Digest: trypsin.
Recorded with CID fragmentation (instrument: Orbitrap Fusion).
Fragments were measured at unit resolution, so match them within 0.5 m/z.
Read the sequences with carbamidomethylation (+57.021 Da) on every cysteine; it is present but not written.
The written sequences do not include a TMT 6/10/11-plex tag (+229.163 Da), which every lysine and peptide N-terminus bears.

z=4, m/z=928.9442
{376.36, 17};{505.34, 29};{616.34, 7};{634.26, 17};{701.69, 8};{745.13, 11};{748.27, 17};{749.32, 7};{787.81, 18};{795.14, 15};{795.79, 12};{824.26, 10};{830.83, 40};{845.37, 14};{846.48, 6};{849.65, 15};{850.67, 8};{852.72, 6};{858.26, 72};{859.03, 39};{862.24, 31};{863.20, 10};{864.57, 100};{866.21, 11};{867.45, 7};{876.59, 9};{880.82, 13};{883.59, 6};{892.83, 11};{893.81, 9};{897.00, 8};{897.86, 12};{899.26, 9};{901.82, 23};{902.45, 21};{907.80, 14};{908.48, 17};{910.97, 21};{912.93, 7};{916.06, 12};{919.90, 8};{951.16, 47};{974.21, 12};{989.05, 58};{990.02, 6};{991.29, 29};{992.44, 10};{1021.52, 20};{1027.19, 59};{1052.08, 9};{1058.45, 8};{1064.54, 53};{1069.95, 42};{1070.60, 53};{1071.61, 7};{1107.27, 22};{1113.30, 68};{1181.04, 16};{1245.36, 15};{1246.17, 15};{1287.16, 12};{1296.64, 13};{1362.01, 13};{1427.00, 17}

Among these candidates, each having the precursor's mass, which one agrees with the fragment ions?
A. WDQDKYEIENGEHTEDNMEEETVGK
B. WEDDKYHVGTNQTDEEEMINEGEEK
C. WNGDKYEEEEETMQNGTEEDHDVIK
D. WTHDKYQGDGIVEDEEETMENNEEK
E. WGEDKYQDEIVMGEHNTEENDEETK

Choice D (WTHDKYQGDGIVEDEEETMENNEEK). Matched b and y ion counts: 5 for A, 9 for B, 10 for C, 24 for D and 13 for E.

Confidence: high
Assigned peaks:
y2: 505.34
y3-H2O: 616.34
y3: 634.26
b14^3: 701.69
y4: 748.27
y4+i: 749.32
b16^3: 787.81
b17^3: 830.83
y5-NH3: 845.37
y5-NH3+i: 846.48
y5: 862.24
b18^3: 864.57
b20^3: 951.16
b21^3: 989.05
y6: 991.29
y6+i: 992.44
b22^3: 1027.19
b14^2: 1052.08
b24^3: 1113.30
b16^2: 1181.04
b17^2: 1245.36
b18-H2O^2: 1287.16
b19^2: 1362.01